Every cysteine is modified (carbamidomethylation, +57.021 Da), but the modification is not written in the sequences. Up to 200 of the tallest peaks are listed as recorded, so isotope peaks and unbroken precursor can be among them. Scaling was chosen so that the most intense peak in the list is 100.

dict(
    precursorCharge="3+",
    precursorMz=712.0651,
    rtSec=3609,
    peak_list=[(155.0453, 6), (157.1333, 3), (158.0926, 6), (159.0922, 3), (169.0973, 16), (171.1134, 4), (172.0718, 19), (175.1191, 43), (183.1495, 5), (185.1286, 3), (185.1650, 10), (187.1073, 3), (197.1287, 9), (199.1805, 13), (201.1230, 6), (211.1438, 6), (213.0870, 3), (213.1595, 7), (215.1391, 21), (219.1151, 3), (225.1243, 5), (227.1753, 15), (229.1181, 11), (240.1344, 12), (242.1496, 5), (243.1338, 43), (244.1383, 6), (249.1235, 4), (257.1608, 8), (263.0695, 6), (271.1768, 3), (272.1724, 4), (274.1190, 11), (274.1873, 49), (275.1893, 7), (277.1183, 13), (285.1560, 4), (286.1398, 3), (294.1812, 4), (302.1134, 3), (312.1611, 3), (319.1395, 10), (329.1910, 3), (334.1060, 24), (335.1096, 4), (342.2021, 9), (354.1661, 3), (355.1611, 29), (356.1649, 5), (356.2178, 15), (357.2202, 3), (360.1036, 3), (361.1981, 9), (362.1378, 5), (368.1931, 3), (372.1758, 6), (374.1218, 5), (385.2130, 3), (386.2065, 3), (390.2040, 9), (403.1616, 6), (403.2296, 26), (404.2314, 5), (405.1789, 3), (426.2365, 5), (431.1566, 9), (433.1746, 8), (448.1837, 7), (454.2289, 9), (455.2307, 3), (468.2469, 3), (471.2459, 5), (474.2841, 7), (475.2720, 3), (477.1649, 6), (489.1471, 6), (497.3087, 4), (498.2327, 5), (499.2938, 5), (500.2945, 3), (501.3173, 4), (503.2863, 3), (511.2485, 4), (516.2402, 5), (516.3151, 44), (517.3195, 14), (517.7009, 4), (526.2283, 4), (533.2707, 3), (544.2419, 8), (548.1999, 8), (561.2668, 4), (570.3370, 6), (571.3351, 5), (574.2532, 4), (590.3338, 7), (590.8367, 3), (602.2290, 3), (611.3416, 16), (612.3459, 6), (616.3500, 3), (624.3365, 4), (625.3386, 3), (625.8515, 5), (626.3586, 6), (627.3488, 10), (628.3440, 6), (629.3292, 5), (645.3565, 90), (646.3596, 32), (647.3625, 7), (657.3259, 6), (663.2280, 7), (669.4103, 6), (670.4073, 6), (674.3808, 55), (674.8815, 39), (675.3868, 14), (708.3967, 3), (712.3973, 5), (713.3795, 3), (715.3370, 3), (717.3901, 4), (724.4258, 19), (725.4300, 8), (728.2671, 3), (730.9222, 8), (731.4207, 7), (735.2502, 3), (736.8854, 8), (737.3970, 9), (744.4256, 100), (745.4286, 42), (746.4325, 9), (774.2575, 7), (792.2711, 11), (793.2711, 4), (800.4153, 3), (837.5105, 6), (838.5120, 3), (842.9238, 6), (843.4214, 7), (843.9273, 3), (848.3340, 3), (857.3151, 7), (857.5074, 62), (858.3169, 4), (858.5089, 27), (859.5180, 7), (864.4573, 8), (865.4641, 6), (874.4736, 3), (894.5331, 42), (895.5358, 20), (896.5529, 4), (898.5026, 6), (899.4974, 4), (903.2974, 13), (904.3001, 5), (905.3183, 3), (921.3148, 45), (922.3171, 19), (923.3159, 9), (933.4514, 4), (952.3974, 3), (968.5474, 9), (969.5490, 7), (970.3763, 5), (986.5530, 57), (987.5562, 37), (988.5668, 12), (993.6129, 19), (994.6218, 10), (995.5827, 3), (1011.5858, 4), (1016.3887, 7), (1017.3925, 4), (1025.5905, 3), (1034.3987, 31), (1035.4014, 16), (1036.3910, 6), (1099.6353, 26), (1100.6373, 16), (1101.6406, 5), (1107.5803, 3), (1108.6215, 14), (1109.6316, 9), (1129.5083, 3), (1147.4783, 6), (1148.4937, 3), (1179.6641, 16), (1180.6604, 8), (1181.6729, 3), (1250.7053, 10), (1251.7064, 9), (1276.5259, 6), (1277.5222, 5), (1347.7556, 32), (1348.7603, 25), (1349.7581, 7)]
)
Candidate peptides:
1. GNFELLIPAADVGILHLWR (confident, 99%)
Modified residues: none
Chemical formula: C101H156N26O25
Calculated mass: 2133.1735 Da
Precursor error: -0.0 ppm
Matched intensity: 29%
Bonds covered: 17 of 18
Protein match: PLL-like beta propeller domain-containing protein (FRAAL2217, Q0RNM0)
Observed mass: 2133.173 Da
Order not fixed by the main ion series: G1-N2
What each peak is:
155.0453,b2-NH3
158.0926,y1-NH3
159.0922,imm W
172.0718,b2
175.1191,y1
240.1344,int(PAA)
286.1398,int(ADV)
302.1134,b3-NH3
319.1395,b3
355.1611,int(PAAD)
356.1649,int(PAAD) M+1
356.2178,int(ELL)
357.2202,int(ELL) M+1
361.1981,y2
390.2040,int(FEL)
431.1566,b4-NH3
448.1837,b4
454.2289,int(PAADV)
455.2307,int(PAADV) M+1
474.2841,y3
497.3087,y8++
503.2863,int(FELL)
511.2485,int(PAADVG)
533.2707,a5
544.2419,b5-NH3
561.2668,b5
590.3338,y10++
590.8367,y10++ M+1
611.3416,y4
612.3459,y4 M+1
625.8515,y11++
626.3586,y11++ M+1
657.3259,b6-NH3
674.3808,y12++
674.8815,y12++ M+1
675.3868,y12++ M+2
724.4258,y5
725.4300,y5 M+1
730.9222,y13++
731.4207,y13++ M+1
837.5105,y6
838.5120,y6 M+1
894.5331,y7
895.5358,y7 M+1
1108.6215,y9
1109.6316,y9 M+1
1179.6641,y10
1180.6604,y10 M+1
1181.6729,y10 M+2
1250.7053,y11
1251.7064,y11 M+1
1347.7556,y12
1348.7603,y12 M+1
1349.7581,y12 M+2
Likely interfering peptide: ADM(+15.99)VDDEEILELVELEVR (3+, m/z 711.68): y2 274.1873, b3 334.1060, y3 403.2296, b4 433.1746, y4 516.3151, b5 548.1999, y5 645.3565, b6 663.2280, y6 744.4256, b7 792.2711, y7 857.5074, b8 921.3148, y8 986.5530, b9 1034.3987, y9 1099.6353, b10 1147.4783, b11 1276.5259

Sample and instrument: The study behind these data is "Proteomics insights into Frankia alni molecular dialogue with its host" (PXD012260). Material from Frankia alni ACN14a was analysed. Recorded for this sample: strain: ACN14a. Proteins were cut into peptides with trypsin. The instrument used was Q Exactive.